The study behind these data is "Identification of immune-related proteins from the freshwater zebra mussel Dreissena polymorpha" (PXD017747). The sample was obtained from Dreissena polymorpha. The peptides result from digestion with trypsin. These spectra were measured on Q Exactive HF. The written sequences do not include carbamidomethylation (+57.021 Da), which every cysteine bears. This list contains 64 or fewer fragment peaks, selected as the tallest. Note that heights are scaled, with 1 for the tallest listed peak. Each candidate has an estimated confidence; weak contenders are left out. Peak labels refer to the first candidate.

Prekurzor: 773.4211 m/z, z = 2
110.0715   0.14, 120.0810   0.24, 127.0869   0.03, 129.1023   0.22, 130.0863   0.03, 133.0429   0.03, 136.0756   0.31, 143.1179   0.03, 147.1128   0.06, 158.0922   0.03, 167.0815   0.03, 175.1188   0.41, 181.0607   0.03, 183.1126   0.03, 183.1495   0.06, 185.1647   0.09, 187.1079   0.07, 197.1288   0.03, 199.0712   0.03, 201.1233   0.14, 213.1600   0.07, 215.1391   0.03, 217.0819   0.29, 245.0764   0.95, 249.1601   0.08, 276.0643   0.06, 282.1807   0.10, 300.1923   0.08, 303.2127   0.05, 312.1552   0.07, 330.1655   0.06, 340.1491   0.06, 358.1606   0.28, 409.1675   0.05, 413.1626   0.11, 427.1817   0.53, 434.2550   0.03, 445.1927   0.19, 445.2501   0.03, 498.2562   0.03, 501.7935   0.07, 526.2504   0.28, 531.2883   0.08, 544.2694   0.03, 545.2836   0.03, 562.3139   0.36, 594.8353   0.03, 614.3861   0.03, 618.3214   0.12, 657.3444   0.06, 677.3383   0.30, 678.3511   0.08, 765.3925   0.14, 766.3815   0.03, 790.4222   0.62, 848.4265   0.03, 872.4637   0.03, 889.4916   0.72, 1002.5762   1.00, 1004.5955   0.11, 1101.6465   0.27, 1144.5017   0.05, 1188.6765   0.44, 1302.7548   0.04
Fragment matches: 175.12 -> y1; 303.21 -> y2; 434.26 -> y3; 562.31 -> y4; 677.34 -> y5; 790.42 -> y6; 889.49 -> y7; 445.25 -> y7 2+; 1002.58 -> y8; 501.79 -> y8 2+; 1101.65 -> y9; 1188.68 -> y10; 594.84 -> y10 2+; 245.08 -> b2; 358.16 -> b3; 445.19 -> b4; 657.34 -> b6; 158.09 -> y1-NH3; 545.28 -> y4-NH3; 872.46 -> y7-NH3; 340.15 -> b3-H2O; 427.18 -> b4-H2O; 526.25 -> b5-H2O; 217.08 -> a2; 330.17 -> a3; 183.11 -> internal-LS-H2O; 185.16 -> internal-VL-CO; 187.11 -> internal-SV; 201.12 -> internal-LS; 213.16 -> internal-VL; 282.18 -> internal-LSV-H2O; 300.19 -> internal-LSV
Ranking: {"DELSVLVLDQMKR": "confident"}
PTMs: none
Formula: C66H116N18O22S
Theoretical neutral mass: 1544.8232 Da
Share of listed intensity explained: 76%
Cleavages seen: 11 of 12
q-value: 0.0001
Protein match: SUEL-type lectin domain-containing protein (DPMN_096339, A0A9D4L9P8)
Protein positions: 209-221
Protein's organism: Dreissena polymorpha